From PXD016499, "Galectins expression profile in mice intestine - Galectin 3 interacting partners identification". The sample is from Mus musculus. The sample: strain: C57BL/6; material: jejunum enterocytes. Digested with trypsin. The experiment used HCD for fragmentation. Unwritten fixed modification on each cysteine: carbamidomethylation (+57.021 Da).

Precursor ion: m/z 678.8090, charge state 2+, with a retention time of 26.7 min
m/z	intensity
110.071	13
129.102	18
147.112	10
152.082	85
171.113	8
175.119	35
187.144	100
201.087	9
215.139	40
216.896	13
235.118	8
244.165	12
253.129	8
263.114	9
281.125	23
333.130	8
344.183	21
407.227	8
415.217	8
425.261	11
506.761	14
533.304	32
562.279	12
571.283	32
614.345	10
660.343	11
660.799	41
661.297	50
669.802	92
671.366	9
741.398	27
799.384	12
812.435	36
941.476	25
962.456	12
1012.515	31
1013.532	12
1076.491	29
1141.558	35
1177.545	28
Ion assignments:
* 175.119 = y1 +R
* 425.261 = y3 +HI
* 799.384 = y6 +NME
* 962.456 = y7 +Y
* 1076.491 = y8 +N
* 1177.545 = y9 +T
* 281.125 = b2 +[+42.0106]-HT
* 263.114 = b2-H2O
* 152.082 = a1
* 253.129 = a2
* 669.802 = precursor-H2O^2
* 110.071 = immonium H
Top candidate: [+42.0106]-HTNYNMEHIR (75%)
Precursor neutral mass: 1355.603 Da